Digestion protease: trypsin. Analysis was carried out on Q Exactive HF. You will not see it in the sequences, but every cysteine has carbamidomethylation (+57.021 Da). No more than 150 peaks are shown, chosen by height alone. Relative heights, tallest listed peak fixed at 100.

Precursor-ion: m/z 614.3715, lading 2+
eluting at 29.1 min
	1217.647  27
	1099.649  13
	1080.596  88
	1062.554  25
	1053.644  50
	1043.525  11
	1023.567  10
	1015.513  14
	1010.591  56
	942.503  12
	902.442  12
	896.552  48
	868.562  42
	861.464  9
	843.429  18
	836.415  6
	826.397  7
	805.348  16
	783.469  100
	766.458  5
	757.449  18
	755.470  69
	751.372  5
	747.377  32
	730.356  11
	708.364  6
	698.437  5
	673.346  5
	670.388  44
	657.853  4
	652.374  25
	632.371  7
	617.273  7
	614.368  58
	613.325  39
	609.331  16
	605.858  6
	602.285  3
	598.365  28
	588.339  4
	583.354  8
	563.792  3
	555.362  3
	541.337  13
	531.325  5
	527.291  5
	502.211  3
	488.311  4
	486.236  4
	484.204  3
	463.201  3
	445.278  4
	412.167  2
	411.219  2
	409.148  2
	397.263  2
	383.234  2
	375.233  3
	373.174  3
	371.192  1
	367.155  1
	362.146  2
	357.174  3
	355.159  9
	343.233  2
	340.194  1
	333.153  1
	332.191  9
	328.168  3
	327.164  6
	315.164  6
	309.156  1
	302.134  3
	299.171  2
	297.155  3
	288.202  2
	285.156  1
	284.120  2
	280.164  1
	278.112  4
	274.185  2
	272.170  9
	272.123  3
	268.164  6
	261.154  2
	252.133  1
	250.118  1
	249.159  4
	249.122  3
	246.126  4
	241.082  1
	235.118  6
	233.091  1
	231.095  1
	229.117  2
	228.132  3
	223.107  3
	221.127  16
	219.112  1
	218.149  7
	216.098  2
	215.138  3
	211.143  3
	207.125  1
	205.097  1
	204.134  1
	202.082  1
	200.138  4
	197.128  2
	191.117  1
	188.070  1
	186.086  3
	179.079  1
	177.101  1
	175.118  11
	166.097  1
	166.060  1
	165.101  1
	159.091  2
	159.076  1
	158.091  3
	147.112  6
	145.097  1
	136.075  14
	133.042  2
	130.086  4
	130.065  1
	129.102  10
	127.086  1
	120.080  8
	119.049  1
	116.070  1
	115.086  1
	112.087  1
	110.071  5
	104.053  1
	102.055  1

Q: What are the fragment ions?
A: 147.11 [y1], 218.15 [y2], 332.19 [y3], 445.28 [y4], 583.35 [b5], 670.39 [b6], 783.47 [b7], 896.55 [b8], 1010.59 [b9], 129.10 [y1-H2O], 130.09 [y1-NH3], 200.14 [y2-H2O], 315.16 [y3-NH3], 541.34 [y5-NH3], 652.37 [b6-H2O], 383.23 [b7-H2O²⁺], 555.36 [a5], 755.47 [a7], 868.56 [a8], 605.86 [p-NH3²⁺], 614.37 [p²⁺], 299.17 [int(INA)], 102.06 [E immonium], 112.09 [R-NH3 immonium]

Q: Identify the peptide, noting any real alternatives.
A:
1. RAELLSIINAK (prob. 99%)

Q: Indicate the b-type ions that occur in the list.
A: b5, b6, b7, b8 and b9.

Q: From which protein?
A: Large ribosomal subunit protein uL29m (PPAR00522_LOCUS17029, A0A7S0VDR6, Polytomella parva), residues 167 to 177.

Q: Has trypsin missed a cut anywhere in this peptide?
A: The enzyme failed to cut after R1, giving a count of 1.

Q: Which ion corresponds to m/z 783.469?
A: Ion b7 is the peak at m/z 783.469: the first 7 residues (RAELLSI), charge 1+.